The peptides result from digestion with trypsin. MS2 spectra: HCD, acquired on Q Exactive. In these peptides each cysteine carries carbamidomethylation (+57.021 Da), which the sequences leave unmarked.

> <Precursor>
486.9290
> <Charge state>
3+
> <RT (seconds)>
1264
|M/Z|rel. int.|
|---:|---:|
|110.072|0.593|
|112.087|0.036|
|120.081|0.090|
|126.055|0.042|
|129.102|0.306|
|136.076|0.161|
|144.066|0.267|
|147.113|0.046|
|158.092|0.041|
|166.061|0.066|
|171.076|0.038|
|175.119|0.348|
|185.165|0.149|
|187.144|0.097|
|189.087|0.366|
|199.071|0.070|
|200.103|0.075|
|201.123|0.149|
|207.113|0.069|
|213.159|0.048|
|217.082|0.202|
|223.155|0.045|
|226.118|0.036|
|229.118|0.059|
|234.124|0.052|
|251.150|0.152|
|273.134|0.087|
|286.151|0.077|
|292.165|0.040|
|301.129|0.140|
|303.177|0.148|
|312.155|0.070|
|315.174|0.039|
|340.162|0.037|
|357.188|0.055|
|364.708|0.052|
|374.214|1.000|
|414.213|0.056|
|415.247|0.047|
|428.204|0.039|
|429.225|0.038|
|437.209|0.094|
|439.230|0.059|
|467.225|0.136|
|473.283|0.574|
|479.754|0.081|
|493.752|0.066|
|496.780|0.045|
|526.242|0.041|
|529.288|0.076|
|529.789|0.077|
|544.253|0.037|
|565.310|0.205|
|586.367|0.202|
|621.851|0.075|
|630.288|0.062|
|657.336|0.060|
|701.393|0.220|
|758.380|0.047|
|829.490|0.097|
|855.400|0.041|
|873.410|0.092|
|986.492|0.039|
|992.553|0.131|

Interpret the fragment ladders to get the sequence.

The neutral mass calculated from the precursor m/z 486.9290 and charge 3+ is 1457.765 Da.

Here is the y series, read from the C-terminus and starting from water plus a proton (19.018):
y1 175.119: +156.101 = R
y2 303.177: +128.058 = Q
y3 374.214: +71.037 = A
y4 473.283: +99.069 = V
y5 586.367: +113.084 = L/I
y6 701.393: +115.026 = D
y7 829.490: +128.097 = K
y8 992.553: +163.063 = Y
Subtracting the last y ion from MH+: 466.22 = a stretch that the mass alone does not identify

The b ladder begins at 1.007 (a proton) and is read from the N-terminus:
b2 217.082: +216.075 = a gap that may be D + T, or E + S (this step gives no order)
b4 467.225: +250.143 = a gap that may be H + L/I (this step gives no order)
b5 630.288: +163.063 = Y
b6 758.380: +128.092 = K
b7 873.410: +115.030 = D
b8 986.492: +113.082 = L/I

Sequence with mass gaps: [216.075 Da][250.143 Da]YKDLVAQR. Each L may be isoleucine.

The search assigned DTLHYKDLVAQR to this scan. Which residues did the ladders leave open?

216.075 Da is DT, whose residues add up to 216.075.
250.143 Da is LH, whose residues add up to 250.143.
Its calculated mass is 1457.763 Da, and the precursor gives 1457.765.

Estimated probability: 0.99
Explained peaks: 374.214 [y3], 110.072 [immonium H], 473.283 [y4], 189.087 [a2], 175.119 [y1], 701.393 [y6], 565.310 [y9++], 586.367 [y5], 217.082 [b2], 136.076 [immonium Y], 251.150 [int LH], 185.165 [int LV-CO], 201.123 [int DL-CO], 303.177 [y2], 301.129 [int HY], 467.225 [b4], 992.553 [y8], 829.490 [y7], 437.209 [b7++], 873.410 [b7], 273.134 [int HY-CO], 286.151 [y2-NH3], 621.851 [y10++], 200.103 [int AQ], 199.071 [b2-H2O], 312.155 [b3-H2O], 493.752 [b8++], 630.288 [b5], 439.230 [a4], 229.118 [int DL], 414.213 [int LHY], 357.188 [y3-NH3], 213.159 [int LV], 415.247 [y7++], 758.380 [b6], 496.780 [y8++], 223.155 [int LH-CO], 158.092 [y1-NH3], 855.400 [b7-H2O], 292.165 [int YK], 986.492 [b8], 428.204 [b7-H2O++], 429.225 [int HYK], 544.253 [int HYKD], 112.087 [immonium R-NH3]